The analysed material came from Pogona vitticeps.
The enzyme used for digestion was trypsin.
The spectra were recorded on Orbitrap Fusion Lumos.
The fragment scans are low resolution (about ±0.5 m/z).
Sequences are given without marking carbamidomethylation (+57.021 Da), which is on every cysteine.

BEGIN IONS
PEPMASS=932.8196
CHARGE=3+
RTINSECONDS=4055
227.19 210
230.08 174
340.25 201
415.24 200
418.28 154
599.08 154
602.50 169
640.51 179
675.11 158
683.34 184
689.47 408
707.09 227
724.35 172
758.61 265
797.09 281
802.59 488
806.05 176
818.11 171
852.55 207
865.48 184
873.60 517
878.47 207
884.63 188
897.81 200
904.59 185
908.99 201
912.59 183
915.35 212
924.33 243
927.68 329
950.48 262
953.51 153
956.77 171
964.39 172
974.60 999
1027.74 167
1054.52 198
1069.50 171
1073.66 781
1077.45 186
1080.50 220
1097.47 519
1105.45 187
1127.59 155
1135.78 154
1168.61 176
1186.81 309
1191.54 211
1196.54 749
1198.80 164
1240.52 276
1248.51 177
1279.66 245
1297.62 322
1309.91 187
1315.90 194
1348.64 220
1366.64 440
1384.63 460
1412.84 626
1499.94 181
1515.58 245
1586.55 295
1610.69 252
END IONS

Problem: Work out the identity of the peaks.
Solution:
418.28,y4
602.50,y6 +LA
689.47,y7 +S
802.59,y8 +L
873.60,y9 +A
974.60,y10 +T
1073.66,y11 +V
1186.81,y12 +I
1315.90,y13 +E
1412.84,y14 +P
707.09,y14++
1499.94,y15 +S
924.33,y18++ +FVT
1191.54,y23++
230.08,b2 +ND
415.24,b4 +AN
950.48,b9
1097.47,b10 +F
1196.54,b11 +V
599.08,b11++
1297.62,b12 +T
1384.63,b13 +S
1610.69,b15 +PE
806.05,b15++
1054.52,b20++
724.35,b7-H2O
1080.50,b10-NH3
1279.66,b12-H2O
1366.64,b13-H2O
797.09,b15-H2O++
953.51,b18-H2O++

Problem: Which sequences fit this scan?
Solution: NDANPETHAFVTSPEIVTALSLAGTLK 0.99